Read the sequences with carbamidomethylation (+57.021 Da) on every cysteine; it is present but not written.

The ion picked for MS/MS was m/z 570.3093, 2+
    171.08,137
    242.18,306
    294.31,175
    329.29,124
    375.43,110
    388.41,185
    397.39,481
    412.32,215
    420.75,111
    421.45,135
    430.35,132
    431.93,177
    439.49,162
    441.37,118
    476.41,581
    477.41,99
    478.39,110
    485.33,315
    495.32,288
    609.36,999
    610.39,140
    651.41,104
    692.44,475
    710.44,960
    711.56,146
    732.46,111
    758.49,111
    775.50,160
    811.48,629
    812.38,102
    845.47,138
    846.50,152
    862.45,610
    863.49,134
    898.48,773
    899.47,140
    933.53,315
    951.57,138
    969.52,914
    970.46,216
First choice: GIASTTPAFFK - secure, 99%
Theoretical neutral mass: 1138.6023 Da | Mass error: +1.6 ppm | Protein's organism: Bdellovibrio bacteriovorus
Peak identities: 171.08 -> b2, 242.18 -> b3, 294.31 -> y2, 329.29 -> b4, 412.32 -> b5-18, 430.35 -> b5, 441.37 -> y3, 485.33 -> y9^2+, 495.32 -> y4-17, 609.36 -> y5, 710.44 -> y6, 711.56 -> y6 isotope, 811.48 -> y7, 812.38 -> y7 isotope, 846.50 -> b9, 898.48 -> y8, 899.47 -> y8 isotope, 951.57 -> y9-18, 969.52 -> y9, 970.46 -> y9 isotope

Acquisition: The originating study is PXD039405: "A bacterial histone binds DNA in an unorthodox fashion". Experimental condition: organism: Bdellovibrio bacteriovorus; material: cells; extract: sucrose gradient top fraction (soluble cytosolic proteins); method: LTQ Orbitrap Velos, CID, 120 min stepped gradient. Digest: trypsin. The fragments were produced by CID. Fragment m/z values are accurate only to about 0.5.